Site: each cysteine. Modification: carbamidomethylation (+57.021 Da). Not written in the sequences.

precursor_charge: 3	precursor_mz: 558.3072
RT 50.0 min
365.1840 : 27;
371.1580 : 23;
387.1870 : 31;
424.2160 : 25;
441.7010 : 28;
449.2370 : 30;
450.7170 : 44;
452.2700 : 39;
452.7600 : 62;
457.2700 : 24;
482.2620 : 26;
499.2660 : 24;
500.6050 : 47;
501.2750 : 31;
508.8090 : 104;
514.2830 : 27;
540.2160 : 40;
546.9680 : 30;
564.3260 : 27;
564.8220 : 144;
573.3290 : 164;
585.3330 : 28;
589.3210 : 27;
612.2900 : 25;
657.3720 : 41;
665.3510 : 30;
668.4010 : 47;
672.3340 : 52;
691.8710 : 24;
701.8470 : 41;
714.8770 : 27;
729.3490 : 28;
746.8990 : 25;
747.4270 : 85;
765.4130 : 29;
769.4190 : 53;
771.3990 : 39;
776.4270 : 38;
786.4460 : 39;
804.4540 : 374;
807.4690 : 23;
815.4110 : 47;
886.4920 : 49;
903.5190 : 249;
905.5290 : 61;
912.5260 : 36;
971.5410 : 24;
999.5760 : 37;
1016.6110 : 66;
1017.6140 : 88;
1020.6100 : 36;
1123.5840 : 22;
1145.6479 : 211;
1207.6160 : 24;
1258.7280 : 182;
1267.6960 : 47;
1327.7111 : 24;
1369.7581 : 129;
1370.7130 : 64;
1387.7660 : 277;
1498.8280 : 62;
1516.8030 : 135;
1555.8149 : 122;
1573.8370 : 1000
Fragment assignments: 747.4270 is y6; 804.4540 is y7; 903.5190 is y8; 452.2700 is y8^2+; 1016.6110 is y9; 508.8090 is y9^2+; 1145.6479 is y10; 573.3290 is y10^2+; 1258.7280 is y11; 1387.7660 is y12; 1516.8030 is y13; 1573.8370 is y14; 786.4460 is y7-H2O; 886.4920 is y8-NH3; 999.5760 is y9-NH3; 564.3260 is y10-H2O^2+; 564.8220 is y10-NH3^2+; 1369.7581 is y12-H2O; 1498.8280 is y13-H2O; 1555.8149 is y14-H2O; 589.3210 is b11-H2O^2+
Sequence: VGEEIEIVGIRETTK - secure, 99%
Elemental formula: C72H125N19O26
Monoisotopic mass: 1671.9043 Da
Error: -2.7 ppm
Explained intensity: 70%
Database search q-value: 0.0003
Measured neutral mass: 1671.900 Da

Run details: Protease for the digest: trypsin. The experiment used timsTOF Pro as its mass spectrometer.